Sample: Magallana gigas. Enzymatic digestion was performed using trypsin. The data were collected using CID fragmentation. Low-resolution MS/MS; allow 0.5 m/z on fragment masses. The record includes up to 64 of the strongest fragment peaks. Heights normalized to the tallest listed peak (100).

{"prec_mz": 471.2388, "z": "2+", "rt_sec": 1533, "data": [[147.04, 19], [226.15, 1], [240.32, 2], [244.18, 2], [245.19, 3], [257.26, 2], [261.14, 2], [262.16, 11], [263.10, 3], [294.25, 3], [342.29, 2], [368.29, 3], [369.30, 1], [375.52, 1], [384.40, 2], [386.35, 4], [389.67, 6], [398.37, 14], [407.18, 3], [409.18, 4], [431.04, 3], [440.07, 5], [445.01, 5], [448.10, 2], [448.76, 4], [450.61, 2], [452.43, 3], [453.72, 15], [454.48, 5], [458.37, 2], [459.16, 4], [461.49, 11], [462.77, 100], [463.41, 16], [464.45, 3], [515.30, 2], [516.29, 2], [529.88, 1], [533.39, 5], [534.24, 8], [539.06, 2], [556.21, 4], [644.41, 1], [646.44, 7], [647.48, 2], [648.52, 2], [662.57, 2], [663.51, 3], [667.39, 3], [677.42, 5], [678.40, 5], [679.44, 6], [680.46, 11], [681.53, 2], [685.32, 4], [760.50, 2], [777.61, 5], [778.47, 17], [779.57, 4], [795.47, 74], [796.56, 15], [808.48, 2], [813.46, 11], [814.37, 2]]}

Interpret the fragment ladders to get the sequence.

Precursor m/z 471.2388 at 2+ works out to 940.463 Da neutral mass.

Reading the y ions from the C-terminus, with water plus a proton (19.018) as the start:
y1 147.04: +128.02 = K/Q
y2 262.16: +115.12 = D
y3 409.18: +147.02 = F
y4 556.21: +147.03 = F
y5 685.32: +129.11 = E
y6 813.46: +128.14 = K/Q
How far from the last y ion to MH+? 128.01 = K/Q

We read the b series from the N-terminus, starting from a proton (1.007):
b2 257.26: +256.25 = a mass that would fit K/Q + K/Q
b3 386.35: +129.09 = E
b4 533.39: +147.04 = F
b5 680.46: +147.07 = F
b6 795.47: +115.01 = D
From the last b ion up to MH+ less water: 127.99 = K/Q

It matches KKEFFDQ, which is 940.465 Da by calculation. Telling K from Q takes more than these masses.

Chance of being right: 0.99
Peak assignments:
147.04  y_1
240.32  b_2-NH3
244.18  y_2-H2O
245.19  y_2-NH3
257.26  b_2
262.16  y_2
368.29  b_3-H2O
386.35  b_3
398.37  b_6++ or y_6-H2O++
409.18  y_3
515.30  b_4-H2O
533.39  b_4
556.21  y_4
667.39  y_5-H2O
680.46  b_5
681.53  b_5 isotope
685.32  y_5
778.47  b_6-NH3
779.57  b_6-NH3 isotope
795.47  b_6
796.56  b_6 isotope
813.46  y_6
814.37  y_6 isotope